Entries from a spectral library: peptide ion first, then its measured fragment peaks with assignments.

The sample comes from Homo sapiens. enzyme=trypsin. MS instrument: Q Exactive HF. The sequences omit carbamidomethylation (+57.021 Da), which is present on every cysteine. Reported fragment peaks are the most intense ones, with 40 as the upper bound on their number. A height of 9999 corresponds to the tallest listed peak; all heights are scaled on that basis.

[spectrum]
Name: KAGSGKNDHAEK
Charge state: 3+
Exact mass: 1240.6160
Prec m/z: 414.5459
110.071=1041 (imm(H));
129.066=248 (internal AG);
129.102=9999 (y1-H2O);
130.086=2237 (y1-NH3);
147.112=2357 (y1);
155.117=927;
183.112=561 (b2-NH3);
186.123=579 (internal GK);
209.102=567 (internal HA);
240.133=771 (b3-NH3);
258.144=1115 (y2-H2O);
276.155=901 (y2);
276.933=222;
347.192=1160 (y3);
357.162=213 (y6 2+);
370.176=229;
384.176=539;
403.195=442;
408.871=1247 (parent-NH3 3+);
411.190=221;
449.720=240 (y8 2+);
484.253=1379 (y4);
484.718=434 (y9-NH3 2+);
493.232=573 (y9 2+);
512.740=569 (y10-H2O 2+);
521.746=1130 (y10 2+);
539.750=532 (b11-NH3 2+);
548.261=768 (b11 2+);
548.756=817 (y11-NH3 2+);
557.265=2722 (y11 2+);
599.279=501 (y5);
630.279=491;
696.295=443 (y6-NH3);
713.320=1225 (y6);
714.315=608;
767.340=539;
838.371=573;
839.361=220;
898.420=215 (y8);
967.419=521
ID confidence: 99%

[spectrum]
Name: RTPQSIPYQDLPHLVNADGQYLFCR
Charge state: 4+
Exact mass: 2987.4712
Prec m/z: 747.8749
110.072=646 (imm(H));
120.081=939 (imm(F));
136.076=8134 (imm(Y));
175.118=2469 (y1);
186.087=665 (internal NA);
233.128=2744 (b4-H2O 2+);
235.119=951 (internal PH);
242.136=654 (b4 2+);
249.158=785;
261.122=2131 (internal PY);
276.649=1483 (b5-H2O 2+);
285.653=783 (b5 2+);
335.147=1872 (y2);
348.203=645 (internal LPH);
389.179=911 (internal PYQ);
482.217=8305 (y3);
483.267=852 (b4);
504.207=2624 (internal PYQD);
552.289=4033 (b5-H2O);
570.298=6074 (b5);
595.300=6655 (y4);
655.388=4885 (a6);
656.376=693;
683.382=9999 (b6);
738.887=655;
758.364=8188 (y5);
824.432=720;
873.465=936 (b15 2+);
873.952=749;
930.488=1009 (b16 2+);
943.456=2907 (y7);
1014.974=643 (y17-NH3 2+);
1023.512=1810 (b18 2+);
1116.062=881 (b20 2+);
1186.588=1029 (b10);
1187.574=861;
1243.555=1054 (y10);
1299.676=781 (b11);
1342.602=767 (y11);
2337.486=823
ID confidence: 99%

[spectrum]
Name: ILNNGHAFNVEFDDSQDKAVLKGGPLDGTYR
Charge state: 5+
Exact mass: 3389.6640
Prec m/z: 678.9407
102.055=1345 (imm(E));
120.081=5961 (imm(F));
129.102=6064;
175.119=1454 (y1);
199.180=9999 (a2);
227.175=3239 (b2);
411.212=2390 (y7 2+);
413.700=1157;
494.207=1093;
496.251=4777 (y4);
532.280=2181 (y10 2+);
602.320=1559 (y17 3+);
611.277=2174 (y5);
640.665=1692 (y18 3+);
673.870=1321 (y13 2+);
728.030=3669 (y20 3+);
737.914=1293 (y14 2+);
755.318=1991;
765.038=1260;
771.041=1540 (y21 3+);
792.126=1251;
820.395=1771;
820.649=1198;
821.403=2048 (y7);
854.384=1354;
868.397=1149;
878.437=2329 (y8);
902.982=1860 (y17 2+);
935.458=8490 (y9);
960.490=2729 (y18 2+);
981.484=1196 (b9);
983.431=1148;
1018.004=2807 (y19 2+);
1018.992=1297;
1063.549=2678 (y10);
1091.541=3610 (y20 2+);
1147.546=1106 (y21-NH3 2+);
1156.059=1417 (y21 2+);
1156.543=2077;
1176.630=1230 (y11)
ID confidence: 99%

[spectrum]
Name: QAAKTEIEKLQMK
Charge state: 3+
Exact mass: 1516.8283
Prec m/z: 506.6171
101.071=962 (a1);
102.055=452 (imm(E));
110.072=1568;
120.081=1400;
129.092=495;
129.102=9999 (y1-H2O);
130.087=1391 (y1-NH3);
136.076=5678;
147.113=1743 (y1);
154.097=502;
155.082=584;
175.119=1451;
182.092=348 (b2-H2O);
198.088=1097;
225.098=479;
226.082=1506;
265.118=1112;
276.139=349;
278.153=543 (y2);
336.127=383;
348.706=502;
379.208=631;
384.712=567;
406.214=419 (y3);
489.227=390;
497.249=3342;
497.746=4326;
500.615=497 (parent-H2O 3+);
500.946=2001 (parent-NH3 3+);
519.298=1098 (y4);
526.277=467;
583.300=1039;
612.302=421 (b6-NH3);
640.321=4895;
647.389=653 (y5);
768.410=1507;
776.436=566 (y6);
883.441=381;
1001.506=1133;
1119.594=348 (y9)
ID confidence: 99%

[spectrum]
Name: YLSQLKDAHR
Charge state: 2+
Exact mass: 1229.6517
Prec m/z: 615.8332
103.067=1110;
110.072=1377 (imm(H));
111.588=1203;
117.270=1234;
129.103=5591;
136.076=9999 (imm(Y));
147.112=1336;
156.135=1299;
171.075=1305;
175.119=7342 (y1);
208.301=1886;
216.098=2391 (internal SQ);
249.159=9668 (a2);
277.153=2193 (b2);
305.973=2076;
328.565=1187;
383.214=5272 (y3);
425.236=1165 (y7-H2O 2+);
425.730=1420 (y7-NH3 2+);
451.234=1252;
477.759=6530 (y8 2+);
498.242=1894 (y4);
571.182=1238;
626.337=6341 (y5);
739.416=4567 (y6);
954.506=7848 (y8);
1163.091=1563
ID confidence: 99%